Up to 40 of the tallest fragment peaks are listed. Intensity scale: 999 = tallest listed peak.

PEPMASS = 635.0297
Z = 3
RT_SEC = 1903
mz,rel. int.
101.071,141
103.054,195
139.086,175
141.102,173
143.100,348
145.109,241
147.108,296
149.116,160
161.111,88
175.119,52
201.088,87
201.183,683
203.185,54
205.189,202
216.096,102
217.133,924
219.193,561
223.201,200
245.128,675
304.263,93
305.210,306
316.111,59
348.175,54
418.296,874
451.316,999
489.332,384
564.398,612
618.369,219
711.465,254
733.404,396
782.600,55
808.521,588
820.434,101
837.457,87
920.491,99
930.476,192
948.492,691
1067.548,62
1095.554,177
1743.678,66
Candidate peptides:
* [iTRAQ8plex]-IAEDSQFPFIK[iTRAQ8plex] - very strong, 99%
Residues whose order the peaks leave open: none
Assignments: imm Q = 101.071 | internal AE = 201.088 | internal SQ = 216.096 | internal FP-CO = 217.133 | internal FP = 245.128 | cleaved tag = 305.210 | internal AED = 316.111 | b(1) = 418.296 | y(1) = 451.316 | b(2) = 489.332 | y(2) = 564.398 | b(3) = 618.369 | y(3) = 711.465 | b(4) = 733.404 | y(4) = 808.521 | b(5) = 820.434 | a(6) = 920.491 | b(6)-H2O = 930.476 | b(6) = 948.492 | b(7) = 1095.554

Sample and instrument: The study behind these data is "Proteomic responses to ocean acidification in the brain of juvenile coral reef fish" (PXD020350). The material is from Acanthochromis polyacanthus. Experimental condition: material: whole brain; time: juvenile, 5 weeks old; extract: protein, tryptic peptides, SCX fractionated; mixed channels: control and elevated CO2 (short-term, long-term, inter-generational) for sensitive and tolerant parental phenotypes. The digestion used trypsin. Instrument used: Q Exactive HF.